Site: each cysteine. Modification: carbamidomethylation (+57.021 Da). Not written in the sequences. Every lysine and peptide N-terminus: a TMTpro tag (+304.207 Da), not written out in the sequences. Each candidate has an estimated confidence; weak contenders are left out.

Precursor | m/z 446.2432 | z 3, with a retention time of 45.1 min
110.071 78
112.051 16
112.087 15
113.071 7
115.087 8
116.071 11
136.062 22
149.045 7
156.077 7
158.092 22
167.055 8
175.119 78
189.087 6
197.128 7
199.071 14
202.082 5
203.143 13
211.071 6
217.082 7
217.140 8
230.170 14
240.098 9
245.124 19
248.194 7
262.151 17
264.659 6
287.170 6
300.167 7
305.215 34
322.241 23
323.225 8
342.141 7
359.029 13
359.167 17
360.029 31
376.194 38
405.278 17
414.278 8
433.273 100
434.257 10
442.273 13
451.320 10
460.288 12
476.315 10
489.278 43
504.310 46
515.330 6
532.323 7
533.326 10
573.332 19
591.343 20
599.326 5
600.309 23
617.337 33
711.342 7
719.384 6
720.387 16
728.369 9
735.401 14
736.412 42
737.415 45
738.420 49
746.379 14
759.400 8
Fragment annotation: 175.119 = y1, 262.151 = y2, 376.194 = y3, 489.278 = y4, 617.337 = y5, 746.379 = y6, 433.273 = b1, 504.310 = b2, 591.343 = b3, 720.387 = b4, 158.092 = y1-NH3, 245.124 = y2-NH3, 359.167 = y3-NH3, 599.326 = y5-H2O, 600.309 = y5-NH3, 300.167 = y5-H2O++, 728.369 = y6-H2O, 573.332 = b3-H2O, 405.278 = a1, 476.315 = a2, 189.087 = int SE-CO, 199.071 = int SE-H2O, 202.082 = int NS, 217.082 = int SE, 112.087 = imm(R-NH3), 305.215 = whole tag
Sequence: QASEQLNSR, probability 0.99
Modified residues: only the fixed ones
Formula: C48[13C]7H94N16[15N]2O20
Precursor mass error: +0.8 ppm
Bond coverage: 8 of 8
Protein: Dystrophin (DMD, P11532)
Residues: 803-811
Neutral mass: 1335.708 Da
Stretches of unproven order: none

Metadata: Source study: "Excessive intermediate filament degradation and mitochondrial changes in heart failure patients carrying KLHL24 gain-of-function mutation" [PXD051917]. The origin of the sample is Homo sapiens. Cardiomyocytes were lysed in SDS, reduced, alkylated, digested with trypsin, labelled with TMTpro, pooled and split into 20 high-pH fractions. FFPE heart tissue was digested label-free. Both were run on nanoLC C18 with Orbitrap Exploris 480 DDA. Protease for the digest: trypsin. MS instrument: Orbitrap Exploris 480 | fragmentation: HCD.